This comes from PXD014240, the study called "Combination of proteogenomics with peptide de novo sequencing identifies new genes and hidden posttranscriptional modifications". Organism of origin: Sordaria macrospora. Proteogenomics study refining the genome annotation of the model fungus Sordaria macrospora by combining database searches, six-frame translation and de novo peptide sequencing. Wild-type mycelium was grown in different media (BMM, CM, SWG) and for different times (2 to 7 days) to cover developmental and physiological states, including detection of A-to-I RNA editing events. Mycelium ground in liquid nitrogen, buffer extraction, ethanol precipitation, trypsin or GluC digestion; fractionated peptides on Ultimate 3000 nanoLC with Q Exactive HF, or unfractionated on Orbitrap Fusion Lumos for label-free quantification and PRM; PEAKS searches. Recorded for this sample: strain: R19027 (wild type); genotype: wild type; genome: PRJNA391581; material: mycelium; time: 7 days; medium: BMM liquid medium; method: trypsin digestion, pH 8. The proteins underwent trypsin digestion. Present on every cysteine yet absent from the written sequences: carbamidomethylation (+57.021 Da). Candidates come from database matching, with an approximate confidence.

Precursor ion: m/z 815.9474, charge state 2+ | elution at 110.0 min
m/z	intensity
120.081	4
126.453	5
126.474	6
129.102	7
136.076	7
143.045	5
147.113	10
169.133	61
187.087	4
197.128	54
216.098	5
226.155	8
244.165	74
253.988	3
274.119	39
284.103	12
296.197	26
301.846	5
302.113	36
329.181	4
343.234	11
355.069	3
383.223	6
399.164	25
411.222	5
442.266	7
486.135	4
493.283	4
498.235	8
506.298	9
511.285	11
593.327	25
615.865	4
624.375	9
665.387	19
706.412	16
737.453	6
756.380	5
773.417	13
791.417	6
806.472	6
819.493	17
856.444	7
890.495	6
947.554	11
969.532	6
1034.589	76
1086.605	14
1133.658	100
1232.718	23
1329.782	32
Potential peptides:
1) DWPVVSQILSYVPK	99%
Error: +2.2 ppm; Matched intensity: 85%; Bond coverage: 12 of 13; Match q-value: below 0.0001; Protein match: alpha-1,2-Mannosidase (SMACR_03884, A0A8S8ZS51); Location: 127-140; Observed mass: 1629.880 Da; Order taken from the database: D1-W2
Peak labels: 147.113 [y1+]; 244.165 [y2+]; 343.234 [y3+]; 506.298 [y4+]; 593.327 [y5+]; 706.412 [y6+]; 819.493 [y7+]; 947.554 [y8+]; 1034.589 [y9+]; 1133.658 [y10+]; 1232.718 [y11+]; 1329.782 [y12+]; 665.387 [y12++]; 302.113 [b2+]; 399.164 [b3+]; 498.235 [b4+]; 129.102 [y1-H2O+]; 226.155 [y2-H2O+]; 284.103 [b2-H2O+]; 274.119 [a2+]; 169.133 [internal PV-CO]; 197.128 [internal PV]; 216.098 [internal SQ]; 296.197 [internal PVV]; 329.181 [internal SQI]; 442.266 [internal SQIL]; 511.285 [internal PVVSQ]; 624.375 [internal PVVSQI]; 136.076 [Imm-Y]